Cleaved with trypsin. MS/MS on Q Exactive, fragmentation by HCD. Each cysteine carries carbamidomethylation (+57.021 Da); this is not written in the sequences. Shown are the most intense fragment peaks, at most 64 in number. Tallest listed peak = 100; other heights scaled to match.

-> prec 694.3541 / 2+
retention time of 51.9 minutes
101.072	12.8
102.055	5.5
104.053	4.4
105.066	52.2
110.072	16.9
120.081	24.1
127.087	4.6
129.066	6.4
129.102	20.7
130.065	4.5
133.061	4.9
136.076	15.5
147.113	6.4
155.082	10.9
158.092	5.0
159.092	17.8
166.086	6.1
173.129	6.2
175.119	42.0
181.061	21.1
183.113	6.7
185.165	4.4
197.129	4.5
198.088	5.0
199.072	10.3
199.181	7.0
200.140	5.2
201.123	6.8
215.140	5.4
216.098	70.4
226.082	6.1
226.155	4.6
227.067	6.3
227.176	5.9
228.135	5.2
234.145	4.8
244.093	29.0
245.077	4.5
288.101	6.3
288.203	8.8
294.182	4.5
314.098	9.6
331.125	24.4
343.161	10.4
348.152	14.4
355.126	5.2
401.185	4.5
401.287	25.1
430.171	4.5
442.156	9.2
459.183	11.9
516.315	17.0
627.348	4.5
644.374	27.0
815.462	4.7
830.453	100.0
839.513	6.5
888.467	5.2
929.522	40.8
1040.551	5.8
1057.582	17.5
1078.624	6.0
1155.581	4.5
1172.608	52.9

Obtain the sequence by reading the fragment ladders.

The neutral mass of the precursor (m/z 694.3541, 2+) is 1386.694 Da.

y series, reading in from the C-terminus, initial value water plus a proton (19.018):
y1 175.119: +156.101 = R
y2 288.203: +113.084 = L/I
y3 401.287: +113.084 = L/I
y4 516.315: +115.028 = D
y5 644.374: +128.059 = Q
y6 830.453: +186.079 = W
y7 929.522: +99.069 = V
y8 1057.582: +128.060 = Q
y9 1172.608: +115.026 = D
Last y ion to whole peptide (MH+): 215.09 = perhaps N + T, or Q + S (order unknown)

For the b series, read from the N-terminus and start from a proton (1.007):
b2 216.098: +215.091 = perhaps N + T, or Q + S (order unknown)
b3 331.125: +115.027 = D
b4 459.183: +128.058 = Q

The steps fix [215.091]DQVWQDLLR, where a mass stands for residues that they leave open. L stands for leucine or isoleucine, which have the same mass.

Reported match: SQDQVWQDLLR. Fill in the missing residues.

The gap of 215.091 is SQ, calculated 215.091.
The peptide's calculated mass is 1386.689 Da.

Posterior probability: 99%
Assigned peaks: 175.119 is y1 | 288.203 is y2 | 401.287 is y3 | 516.315 is y4 | 644.374 is y5 | 830.453 is y6 | 929.522 is y7 | 1057.582 is y8 | 1172.608 is y9 | 216.098 is b2 | 331.125 is b3 | 459.183 is b4 | 158.092 is y1-NH3 | 627.348 is y5-NH3 | 1040.551 is y8-NH3 | 1155.581 is y9-NH3 | 198.088 is b2-H2O | 199.072 is b2-NH3 | 314.098 is b3-NH3 | 442.156 is b4-NH3 | 199.181 is internal LL-CO | 200.140 is internal QV-CO | 227.176 is internal LL | 228.135 is internal QV | 244.093 is internal QD | 343.161 is internal DQV | 430.171 is internal WQD | 101.072 is Imm-Q | 159.092 is Imm-W